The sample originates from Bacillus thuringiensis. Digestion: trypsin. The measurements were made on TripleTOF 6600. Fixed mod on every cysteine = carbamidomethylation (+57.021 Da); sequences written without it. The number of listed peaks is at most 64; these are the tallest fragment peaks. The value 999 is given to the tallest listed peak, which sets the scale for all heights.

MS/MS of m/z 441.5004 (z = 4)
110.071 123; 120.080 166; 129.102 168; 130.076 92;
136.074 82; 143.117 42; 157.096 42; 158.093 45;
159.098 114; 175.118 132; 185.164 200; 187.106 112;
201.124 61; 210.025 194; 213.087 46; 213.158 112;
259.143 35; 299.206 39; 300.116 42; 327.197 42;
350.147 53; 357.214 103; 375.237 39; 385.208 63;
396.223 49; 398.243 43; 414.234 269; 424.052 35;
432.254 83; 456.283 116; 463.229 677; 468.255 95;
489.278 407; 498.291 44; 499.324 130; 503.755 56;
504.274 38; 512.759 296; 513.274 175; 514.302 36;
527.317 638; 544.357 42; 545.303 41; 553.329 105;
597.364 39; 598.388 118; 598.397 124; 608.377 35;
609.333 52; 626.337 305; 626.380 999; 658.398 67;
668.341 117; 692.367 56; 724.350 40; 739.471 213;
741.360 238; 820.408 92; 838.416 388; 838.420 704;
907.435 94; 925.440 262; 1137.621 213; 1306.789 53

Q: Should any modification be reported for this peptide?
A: No, nothing to report.

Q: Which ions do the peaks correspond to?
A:
175.118 y1
375.237 y3
432.254 y4
489.278 y5
626.337 y6
741.360 y7
838.416 y8
925.440 y9
463.229 y9^2+
512.759 y10^2+
1137.621 y11
299.206 b3
414.234 b4
527.317 b5
626.380 b6
739.471 b7
158.093 y1-NH3
259.143 y2-NH3
130.076 y2-NH3^2+
724.350 y7-NH3
820.408 y8-H2O
907.435 y9-H2O
503.755 y10-H2O^2+
396.223 b4-H2O
608.377 b6-H2O
143.117 a2
499.324 a5
598.388 a6
129.102 int. GV-CO
157.096 int. GV
185.164 int. IV-CO
187.106 int. VS
201.124 int. VT
213.087 int. PD
213.158 int. IV
300.116 int. SPD
350.147 int. PDH
357.214 int. LKD
456.283 int. KDIV
110.071 imm. H

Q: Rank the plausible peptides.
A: GLKDIVIVSPDHGGVTR [99%]